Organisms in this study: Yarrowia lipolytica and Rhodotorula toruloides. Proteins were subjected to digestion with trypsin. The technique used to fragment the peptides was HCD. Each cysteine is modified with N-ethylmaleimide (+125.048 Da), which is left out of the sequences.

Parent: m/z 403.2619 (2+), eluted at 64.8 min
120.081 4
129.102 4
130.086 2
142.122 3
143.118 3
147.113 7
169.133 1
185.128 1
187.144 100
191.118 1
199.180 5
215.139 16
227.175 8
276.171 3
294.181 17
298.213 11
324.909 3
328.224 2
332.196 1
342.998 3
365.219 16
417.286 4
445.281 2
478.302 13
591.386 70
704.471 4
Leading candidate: TILLAFK
Conf.: 0.99
Competing matches: none found
Modifications: none; Chemical formula: C40H68N8O9; Theoretical neutral mass: 804.5109 Da; Mass error: -2.1 ppm; Cleavages seen: 6 of 6; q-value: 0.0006; Precursor neutral mass: 804.509 Da
Peak annotations: 120.081 is imm(F), 129.102 is y1-H2O, 130.086 is y1-NH3, 147.113 is y1, 185.128 is int LA, 187.144 is a2, 199.180 is int IL-CO, 215.139 is b2, 227.175 is int IL, 276.171 is y2-H2O, 294.181 is y2, 298.213 is int LLA, 328.224 is b3, 332.196 is int LAF, 365.219 is y3, 445.281 is int LLAF, 478.302 is y4, 591.386 is y5, 704.471 is y6